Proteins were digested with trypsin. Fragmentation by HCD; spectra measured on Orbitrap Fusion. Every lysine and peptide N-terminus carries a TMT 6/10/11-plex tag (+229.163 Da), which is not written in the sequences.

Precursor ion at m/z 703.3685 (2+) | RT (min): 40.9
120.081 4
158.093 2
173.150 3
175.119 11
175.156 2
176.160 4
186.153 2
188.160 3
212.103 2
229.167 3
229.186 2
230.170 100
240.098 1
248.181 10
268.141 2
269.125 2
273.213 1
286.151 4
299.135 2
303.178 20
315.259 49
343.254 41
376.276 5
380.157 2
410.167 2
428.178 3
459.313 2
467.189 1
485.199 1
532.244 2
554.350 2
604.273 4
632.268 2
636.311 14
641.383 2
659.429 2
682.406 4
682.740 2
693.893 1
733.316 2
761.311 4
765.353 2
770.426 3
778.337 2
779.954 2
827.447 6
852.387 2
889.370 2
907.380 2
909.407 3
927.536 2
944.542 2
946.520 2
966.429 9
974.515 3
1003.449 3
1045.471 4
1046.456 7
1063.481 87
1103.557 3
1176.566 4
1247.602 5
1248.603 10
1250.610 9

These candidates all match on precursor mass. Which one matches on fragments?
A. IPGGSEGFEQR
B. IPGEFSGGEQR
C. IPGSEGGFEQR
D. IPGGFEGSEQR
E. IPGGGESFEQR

Chosen: A (IPGGSEGFEQR). Tally of matched b and y ions: 16 for A, 9 for B, 12 for C, 11 for D and 12 for E.

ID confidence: 0.99
Labelled peaks:
* 230.170 = whole tag
* 1063.481 = y10
* 315.259 = a1
* 343.254 = b1
* 303.178 = y2
* 636.311 = y5
* 175.119 = y1
* 966.429 = y9
* 1046.456 = y10-NH3
* 827.447 = b7
* 1045.471 = y10-H2O
* 286.151 = y2-NH3
* 120.081 = imm F
* 909.407 = y8
* 974.515 = b8
* 428.178 = int(PGGSE)
* 1103.557 = b9
* 770.426 = b6
* 158.093 = y1-NH3
* 946.520 = a8
* 532.244 = y10^2
* 299.135 = int(PGGS)
* 641.383 = b5
* 212.103 = int(PGG)
* 765.353 = y6
* 852.387 = y7
* 554.350 = b4
* 485.199 = int(PGGSEG)